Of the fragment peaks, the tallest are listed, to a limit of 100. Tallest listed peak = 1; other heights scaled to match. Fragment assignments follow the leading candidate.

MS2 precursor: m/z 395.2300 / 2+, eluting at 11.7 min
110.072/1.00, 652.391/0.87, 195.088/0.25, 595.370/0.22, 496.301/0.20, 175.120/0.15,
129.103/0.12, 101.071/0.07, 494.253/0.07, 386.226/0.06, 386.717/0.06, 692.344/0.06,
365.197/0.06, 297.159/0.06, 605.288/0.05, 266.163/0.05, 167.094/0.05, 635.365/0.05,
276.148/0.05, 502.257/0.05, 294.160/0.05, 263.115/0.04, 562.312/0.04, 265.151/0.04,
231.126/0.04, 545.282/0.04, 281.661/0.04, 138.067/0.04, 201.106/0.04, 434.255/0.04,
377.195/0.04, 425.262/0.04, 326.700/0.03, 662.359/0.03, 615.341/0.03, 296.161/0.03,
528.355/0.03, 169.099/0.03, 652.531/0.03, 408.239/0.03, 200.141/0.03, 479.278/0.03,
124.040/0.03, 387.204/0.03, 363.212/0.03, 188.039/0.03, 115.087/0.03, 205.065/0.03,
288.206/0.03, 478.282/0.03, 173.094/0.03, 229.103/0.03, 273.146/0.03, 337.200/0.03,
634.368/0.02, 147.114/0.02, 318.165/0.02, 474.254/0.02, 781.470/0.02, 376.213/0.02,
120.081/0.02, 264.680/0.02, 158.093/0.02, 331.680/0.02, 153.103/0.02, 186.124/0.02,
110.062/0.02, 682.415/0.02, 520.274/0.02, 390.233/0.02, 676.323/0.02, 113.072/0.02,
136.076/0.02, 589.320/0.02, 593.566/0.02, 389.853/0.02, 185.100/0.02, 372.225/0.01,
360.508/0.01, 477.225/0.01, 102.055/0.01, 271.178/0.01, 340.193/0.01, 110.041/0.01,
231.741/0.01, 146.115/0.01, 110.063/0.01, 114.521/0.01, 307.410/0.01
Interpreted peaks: 175.120 (y1 +R); 288.206 (y2 +I); 425.262 (y3 +H); 496.301 (y4 +A); 595.370 (y5 +V); 652.391 (y6 +G); 326.700 (y6(2+)); 195.088 (b2 +HG); 294.160 (b3 +V); 365.197 (b4 +A); 502.257 (b5 +H); 615.341 (b6 +I); 158.093 (y1-NH3); 271.178 (y2-NH3); 408.239 (y3-NH3); 479.278 (y4-NH3); 635.365 (y6-NH3); 276.148 (b3-H2O); 167.094 (a2); 266.163 (a3); 337.200 (a4); 386.226 (p-H2O(2+)); 386.717 (p-NH3(2+)); 110.072 (Imm-H)
Top hit: HGVAHIR (confidence 99%)
Matched intensity: 65%
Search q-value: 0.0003
Observed mass: 788.445 Da
Residues whose order the peaks leave open: none

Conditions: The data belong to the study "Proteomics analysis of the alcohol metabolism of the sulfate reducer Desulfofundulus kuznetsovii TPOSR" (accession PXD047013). Taxon: Desulfofundulus sp. TPOSR. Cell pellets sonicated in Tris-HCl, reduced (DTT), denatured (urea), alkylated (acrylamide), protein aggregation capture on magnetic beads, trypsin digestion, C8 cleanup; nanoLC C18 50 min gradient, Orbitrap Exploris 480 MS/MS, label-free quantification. Recorded for this sample: strain: TPOSR (DSM 110707); genome: GCF_011393055.1; material: cells; treatment: lactate (20 mM) as electron donor; time: mid-exponential phase. Proteins were proteolysed with trypsin. Spectra were acquired by HCD fragmentation; the instrument was Orbitrap Exploris 480.